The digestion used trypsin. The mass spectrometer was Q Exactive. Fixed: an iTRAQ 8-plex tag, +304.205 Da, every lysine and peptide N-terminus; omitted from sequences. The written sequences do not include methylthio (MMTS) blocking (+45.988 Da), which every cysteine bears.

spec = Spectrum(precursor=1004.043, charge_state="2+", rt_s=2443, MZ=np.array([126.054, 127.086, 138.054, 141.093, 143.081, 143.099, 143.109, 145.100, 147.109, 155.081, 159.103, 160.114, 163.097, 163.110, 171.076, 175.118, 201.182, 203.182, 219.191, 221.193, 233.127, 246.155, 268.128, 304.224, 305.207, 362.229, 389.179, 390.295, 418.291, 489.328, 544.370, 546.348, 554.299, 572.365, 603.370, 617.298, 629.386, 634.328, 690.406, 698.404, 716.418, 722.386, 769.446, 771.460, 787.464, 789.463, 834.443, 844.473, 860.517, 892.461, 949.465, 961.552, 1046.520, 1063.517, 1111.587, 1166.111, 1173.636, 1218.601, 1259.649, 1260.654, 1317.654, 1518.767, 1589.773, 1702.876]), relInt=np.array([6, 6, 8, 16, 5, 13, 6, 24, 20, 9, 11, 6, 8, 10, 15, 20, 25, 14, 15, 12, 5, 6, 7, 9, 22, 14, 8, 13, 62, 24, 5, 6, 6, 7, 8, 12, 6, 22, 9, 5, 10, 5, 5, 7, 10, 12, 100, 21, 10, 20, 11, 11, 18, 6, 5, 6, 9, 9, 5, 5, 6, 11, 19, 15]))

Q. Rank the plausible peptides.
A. IAGGSVATPN(deam)SIPYQAR
Conf.: secure

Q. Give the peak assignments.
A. y(1) at 175.118; y(2) at 246.155; y(5) at 634.328; y(7) at 834.443; y(8) at 949.465; y(9) at 1046.520; y(11) at 1218.601; y(12) at 1317.654; y(15) at 1518.767; y(16) at 1589.773; b(1) at 418.291; b(2) at 489.328; b(3) at 546.348; b(4) at 603.370; b(5) at 690.406; b(6) at 789.463; b(7) at 860.517; b(8) at 961.552; b(10) at 1173.636; b(11) at 1260.654; y(5)-NH3 at 617.298; b(6)-H2O at 771.460; a(1) at 390.295; int. PYQ at 389.179